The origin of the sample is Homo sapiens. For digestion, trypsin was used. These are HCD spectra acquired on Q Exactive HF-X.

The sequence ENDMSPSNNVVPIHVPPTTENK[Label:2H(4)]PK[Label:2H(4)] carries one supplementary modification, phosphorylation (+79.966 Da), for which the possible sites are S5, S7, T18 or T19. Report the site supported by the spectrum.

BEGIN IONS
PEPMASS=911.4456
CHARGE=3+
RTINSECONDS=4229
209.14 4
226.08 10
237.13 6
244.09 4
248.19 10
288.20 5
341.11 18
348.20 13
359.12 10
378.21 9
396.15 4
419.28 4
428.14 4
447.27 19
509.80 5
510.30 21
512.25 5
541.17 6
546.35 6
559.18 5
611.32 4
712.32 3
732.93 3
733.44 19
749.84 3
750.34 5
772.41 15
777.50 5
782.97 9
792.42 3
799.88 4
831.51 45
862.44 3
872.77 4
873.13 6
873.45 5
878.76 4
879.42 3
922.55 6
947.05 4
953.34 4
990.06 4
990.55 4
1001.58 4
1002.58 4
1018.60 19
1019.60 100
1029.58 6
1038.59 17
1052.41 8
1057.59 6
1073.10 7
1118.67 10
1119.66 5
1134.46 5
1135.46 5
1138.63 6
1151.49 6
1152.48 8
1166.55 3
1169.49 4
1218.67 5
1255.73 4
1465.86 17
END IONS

site: S5 | peptide: ENDMS[Phospho]PSNNVVPIHVPPTTENK[Label:2H(4)]PK[Label:2H(4)]. The assignment to S5 agrees with y18^2+ at 990.06 and y19^2+ at 1038.59, while the assignment to S7 does not. A fit to y9^2+ at 510.30, y13^2+ at 733.44 and y9 at 1019.60 is obtained with S5 and not with T18. What is seen for y9^2+ at 510.30, y13^2+ at 733.44 and y9 at 1019.60 fits S5 and does not fit T19.

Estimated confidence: 99%
Peak assignments: 209.14 internal HV-CO; 226.08 b2-H2O; 237.13 internal HV; 244.09 b2; 248.19 y2; 341.11 b3-H2O; 348.20 internal PIH; 359.12 b3; 447.27 internal VPIH; 510.30 y9^2+; 512.25 internal PSNNV; 559.18 b5-H3PO4; 611.32 internal PSNNVV; 733.44 y13^2+; 782.97 y14^2+; 922.55 y8; 990.06 y18^2+; 1002.58 y9-NH3; 1019.60 y9; 1029.58 y19-H2O^2+; 1038.59 y19^2+; 1073.10 y20-H3PO4^2+; 1118.67 y10; 1138.63 y21-H3PO4^2+; 1169.49 b11-H3PO4; 1255.73 y11; 1465.86 y13